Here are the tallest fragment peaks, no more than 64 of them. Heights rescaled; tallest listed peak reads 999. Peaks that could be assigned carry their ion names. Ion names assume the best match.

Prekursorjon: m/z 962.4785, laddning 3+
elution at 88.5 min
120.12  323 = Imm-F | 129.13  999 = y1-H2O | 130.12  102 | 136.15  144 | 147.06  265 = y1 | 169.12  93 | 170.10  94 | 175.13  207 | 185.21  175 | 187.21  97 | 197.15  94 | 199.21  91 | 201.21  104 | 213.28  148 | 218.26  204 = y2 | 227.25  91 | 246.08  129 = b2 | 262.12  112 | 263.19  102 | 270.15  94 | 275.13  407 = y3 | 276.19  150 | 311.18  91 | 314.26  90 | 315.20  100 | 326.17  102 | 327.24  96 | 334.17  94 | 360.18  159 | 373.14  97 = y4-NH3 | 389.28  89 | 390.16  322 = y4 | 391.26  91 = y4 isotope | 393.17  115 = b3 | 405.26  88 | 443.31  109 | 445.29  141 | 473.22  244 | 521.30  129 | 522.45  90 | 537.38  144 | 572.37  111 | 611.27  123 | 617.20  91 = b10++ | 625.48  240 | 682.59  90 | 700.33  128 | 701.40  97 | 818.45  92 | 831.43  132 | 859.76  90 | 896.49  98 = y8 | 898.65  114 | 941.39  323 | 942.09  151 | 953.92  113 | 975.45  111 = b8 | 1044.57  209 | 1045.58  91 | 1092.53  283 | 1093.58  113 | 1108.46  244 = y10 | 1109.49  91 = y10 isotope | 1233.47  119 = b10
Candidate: NMFIRPTDEELVGFKPDFIVM[Oxidation]N[Deamidated]GAK
Probability correct: 0.85
Chemical formula: C130H201N31O39S2 | Precursor error: -0.1 ppm | Stretches of unproven order: N1-M2, I4-D8, L11-K15, P16-D17, F18-M21

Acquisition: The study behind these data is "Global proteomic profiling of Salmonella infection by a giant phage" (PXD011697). Taxonomy: Salmonella phage SPN3US. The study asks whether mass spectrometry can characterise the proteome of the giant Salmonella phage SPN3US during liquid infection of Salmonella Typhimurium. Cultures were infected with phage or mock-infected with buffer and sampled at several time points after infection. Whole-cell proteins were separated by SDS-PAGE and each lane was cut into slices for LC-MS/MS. Conditions of this sample: material: cells; medium: M9CA medium with glucose. Protein digestion was performed with trypsin. Spectra were acquired on Orbitrap Fusion Lumos. MS2 resolution: low (0.5 m/z tolerance).